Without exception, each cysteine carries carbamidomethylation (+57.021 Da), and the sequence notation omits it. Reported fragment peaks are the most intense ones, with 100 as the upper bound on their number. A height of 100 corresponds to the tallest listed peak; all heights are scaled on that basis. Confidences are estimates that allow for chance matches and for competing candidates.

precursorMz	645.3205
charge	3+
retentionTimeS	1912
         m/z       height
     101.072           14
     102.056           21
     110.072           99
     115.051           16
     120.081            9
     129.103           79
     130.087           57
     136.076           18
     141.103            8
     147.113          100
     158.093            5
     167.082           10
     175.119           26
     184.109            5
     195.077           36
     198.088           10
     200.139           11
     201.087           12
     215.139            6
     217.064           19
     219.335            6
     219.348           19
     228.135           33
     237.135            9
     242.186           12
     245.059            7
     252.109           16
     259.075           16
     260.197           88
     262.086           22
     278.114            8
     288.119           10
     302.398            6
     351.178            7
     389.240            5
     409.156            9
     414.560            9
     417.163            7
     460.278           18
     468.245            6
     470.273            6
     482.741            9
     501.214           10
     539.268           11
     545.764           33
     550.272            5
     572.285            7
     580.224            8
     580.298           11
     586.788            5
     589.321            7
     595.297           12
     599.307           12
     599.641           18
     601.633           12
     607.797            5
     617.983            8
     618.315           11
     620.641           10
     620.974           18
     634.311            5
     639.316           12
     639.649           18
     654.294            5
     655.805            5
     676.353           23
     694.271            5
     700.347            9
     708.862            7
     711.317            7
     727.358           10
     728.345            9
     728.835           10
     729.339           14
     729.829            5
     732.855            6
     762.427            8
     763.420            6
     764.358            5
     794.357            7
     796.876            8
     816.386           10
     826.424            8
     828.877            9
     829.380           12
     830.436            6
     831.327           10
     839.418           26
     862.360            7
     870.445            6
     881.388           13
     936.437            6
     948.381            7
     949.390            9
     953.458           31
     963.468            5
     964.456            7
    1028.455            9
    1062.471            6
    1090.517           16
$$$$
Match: QM(ox)K(gg)NIVHNYSEAEIK (firm)
PTMs: oxidation on M2 and a diglycine remnant of ubiquitin on K3; Elemental formula: C82H132N24O28S; Calculated mass: 1932.9364 Da; Share of listed intensity explained: 65%; Source protein: Epsin-1 (EPN1, Q9Y6I3); Protein positions: 9-23; Observed mass: 1932.940 Da; Residues whose order the peaks leave open: Q1-K3, N4-I5
Peak annotations:
101.072  a1
102.056  immonium E
110.072  immonium H
129.103  y1-H2O
130.087  y1-NH3
136.076  immonium Y
147.113  y1
200.139  internal-NI-CO
201.087  internal-EA
228.135  internal-NI
237.135  internal-VH
242.186  y2-H2O
252.109  internal-HN
259.075  b2-NH3
260.197  y2
278.114  internal-NY
288.119  internal-SEA
351.178  internal-VHN
389.240  y3
417.163  internal-SEAE
460.278  y4
470.273  internal-K(gg)NI
482.741  b7-NH3^2
501.214  b3-NH3
539.268  b8-H2O^2
545.764  y9^2
586.788  y10-NH3^2
589.321  y5
595.297  y10^2
639.316  precursor-H2O^3
639.649  precursor-NH3^3
676.353  y6
700.347  y12-NH3^2
708.862  y12^2
727.358  b5-H2O
728.345  b5-NH3
728.835  b11-H2O^2
729.339  b11-H2O^2 isotope
764.358  b12-H2O^2
826.424  b6-H2O
828.877  b13-H2O^2
829.380  b13-H2O^2 isotope
839.418  y7
936.437  y8-NH3
953.458  y8
1090.517  y9

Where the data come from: The sample was sourced from Homo sapiens. Recorded for this sample: strain: U2OS; material: cells; treatment: MG132 (proteasome inhibitor); dose: 10 µM; time: 4 h; medium: DMEM with 10% fetal bovine serum; extract: diGly (K-ε-GG) antibody enrichment; fraction: pool P2. The enzyme used for digestion was trypsin. For these measurements the instrument was Q Exactive and fragmentation was done by HCD.